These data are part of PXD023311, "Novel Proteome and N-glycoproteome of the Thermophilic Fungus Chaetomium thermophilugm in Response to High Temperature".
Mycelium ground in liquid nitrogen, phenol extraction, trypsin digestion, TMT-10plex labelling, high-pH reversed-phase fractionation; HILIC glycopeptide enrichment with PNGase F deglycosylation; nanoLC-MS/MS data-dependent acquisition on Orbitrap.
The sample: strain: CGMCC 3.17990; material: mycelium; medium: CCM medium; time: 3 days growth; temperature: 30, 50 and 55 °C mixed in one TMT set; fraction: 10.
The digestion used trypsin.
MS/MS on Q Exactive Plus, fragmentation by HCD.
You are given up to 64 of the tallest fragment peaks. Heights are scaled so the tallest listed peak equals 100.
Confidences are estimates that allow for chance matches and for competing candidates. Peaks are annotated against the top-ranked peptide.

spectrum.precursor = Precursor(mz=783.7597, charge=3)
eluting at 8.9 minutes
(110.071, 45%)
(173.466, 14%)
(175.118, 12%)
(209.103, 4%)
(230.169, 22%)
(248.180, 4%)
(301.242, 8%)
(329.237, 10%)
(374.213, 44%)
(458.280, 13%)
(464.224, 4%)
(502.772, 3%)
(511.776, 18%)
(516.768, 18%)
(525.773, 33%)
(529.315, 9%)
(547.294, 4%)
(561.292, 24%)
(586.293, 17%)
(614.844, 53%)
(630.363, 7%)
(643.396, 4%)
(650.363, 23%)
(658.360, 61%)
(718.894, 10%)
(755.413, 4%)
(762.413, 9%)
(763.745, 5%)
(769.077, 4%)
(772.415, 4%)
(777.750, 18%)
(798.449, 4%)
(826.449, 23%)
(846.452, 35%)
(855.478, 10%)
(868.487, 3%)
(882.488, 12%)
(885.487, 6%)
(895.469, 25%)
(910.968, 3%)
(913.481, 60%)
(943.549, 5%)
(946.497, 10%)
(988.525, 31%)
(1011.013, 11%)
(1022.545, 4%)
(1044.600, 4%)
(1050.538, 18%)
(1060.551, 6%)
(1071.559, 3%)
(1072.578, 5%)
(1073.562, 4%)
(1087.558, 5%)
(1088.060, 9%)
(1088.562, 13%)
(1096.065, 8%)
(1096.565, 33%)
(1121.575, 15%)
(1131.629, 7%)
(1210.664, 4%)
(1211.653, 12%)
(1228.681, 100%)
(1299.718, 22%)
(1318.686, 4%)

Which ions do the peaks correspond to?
{"110.071": "H immonium", "175.118": "y1+", "209.103": "internal-HA", "230.169": "intact tag", "301.242": "a1+", "329.237": "b1+", "374.213": "y3+", "458.280": "b2+", "464.224": "internal-PASHA", "516.768": "b8-H2O++", "525.773": "b8++", "529.315": "b3+", "561.292": "b9++", "586.293": "y5+", "614.844": "y9++", "630.363": "a4+", "643.396": "internal-PSTK[+229.1629]", "650.363": "y10++", "658.360": "b4+", "718.894": "y11++", "755.413": "b5+", "762.413": "y12++", "777.750": "parent-H2O+++", "798.449": "a6+", "826.449": "b6+", "846.452": "y14++", "855.478": "internal-PSTK[+229.1629]PD", "882.488": "b13++", "885.487": "a7+", "895.469": "b7-H2O+", "910.968": "y15++", "913.481": "b7+", "943.549": "y6+", "946.497": "y16++", "988.525": "b15++", "1011.013": "y17++", "1022.545": "a8+", "1044.600": "y7+", "1050.538": "b8+", "1121.575": "b9+", "1131.629": "y8+", "1210.664": "y9-H2O+", "1211.653": "y9-NH3+", "1228.681": "y9+", "1299.718": "y10+"}

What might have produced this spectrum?
  [+229.1629]-VEAEPASHAPSTK[+229.1629]PDQAR	0.90